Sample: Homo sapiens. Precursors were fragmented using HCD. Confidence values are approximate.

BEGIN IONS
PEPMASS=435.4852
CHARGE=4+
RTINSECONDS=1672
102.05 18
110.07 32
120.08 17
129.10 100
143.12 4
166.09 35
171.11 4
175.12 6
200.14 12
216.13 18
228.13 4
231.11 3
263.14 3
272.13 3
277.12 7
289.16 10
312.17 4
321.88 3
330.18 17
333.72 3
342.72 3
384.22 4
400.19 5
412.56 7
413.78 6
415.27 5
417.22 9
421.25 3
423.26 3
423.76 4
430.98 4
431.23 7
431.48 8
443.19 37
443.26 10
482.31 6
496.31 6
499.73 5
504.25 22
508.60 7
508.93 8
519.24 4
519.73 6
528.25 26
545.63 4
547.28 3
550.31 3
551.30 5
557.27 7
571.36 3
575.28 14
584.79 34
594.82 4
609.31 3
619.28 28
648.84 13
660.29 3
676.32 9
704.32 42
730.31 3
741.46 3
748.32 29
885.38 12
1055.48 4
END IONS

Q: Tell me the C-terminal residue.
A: Arginine, i.e. R.

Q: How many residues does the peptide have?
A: The peptide has 15 residues.

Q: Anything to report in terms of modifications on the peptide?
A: No, none.

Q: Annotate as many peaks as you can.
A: 443.19 y7++ | 584.79 y10++ | 110.07 immonium H | 748.32 y6 | 619.28 y5 | 528.25 y9++ | 504.25 y4 | 216.13 b2 | 102.05 immonium E | 330.18 b3 | 648.84 y11++ | 200.14 internal NI-CO | 885.38 y7 | 289.16 y2 | 443.26 b4 | 417.22 y3 | 508.93 y13+++ 13C | 431.48 precursor-NH3++++ 13C | 412.56 b11+++ | 431.23 precursor-NH3++++ | 508.60 y13+++ | 175.12 y1 | 519.73 y9-NH3++ | 496.31 b9++ | 551.30 y14+++ | 400.19 y3-NH3 | 415.27 a4 | 499.73 y8++ | 171.11 internal LG | 228.13 internal NI | 519.24 y9-H2O++ | 143.12 internal LG-CO | 430.98 precursor-H2O++++ | 312.17 b3-H2O | 1055.48 y9 | 741.46 b7 | 421.25 internal LGIH | 730.31 y6-H2O | 571.36 b5 | 272.13 y2-NH3 | 333.72 b6-H2O++ | 342.72 b6++

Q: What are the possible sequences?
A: SKNIKLGIHEDSQNR
Match confidence: confident, 99%

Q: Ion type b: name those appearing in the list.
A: b2, b3, b4, b5, b6, b7, b9 and b11.

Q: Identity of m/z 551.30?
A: Ion y14+++ is the peak at m/z 551.30: the last 14 residues (KNIKLGIHEDSQNR), charge 3+.

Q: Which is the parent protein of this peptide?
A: Heat shock protein HSP 90-alpha (HSP90AA1, P07900), residues 442 to 456.

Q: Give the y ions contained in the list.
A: y1, y2, y3, y4, y5, y6, y7, y8, y9, y10, y11, y13 and y14.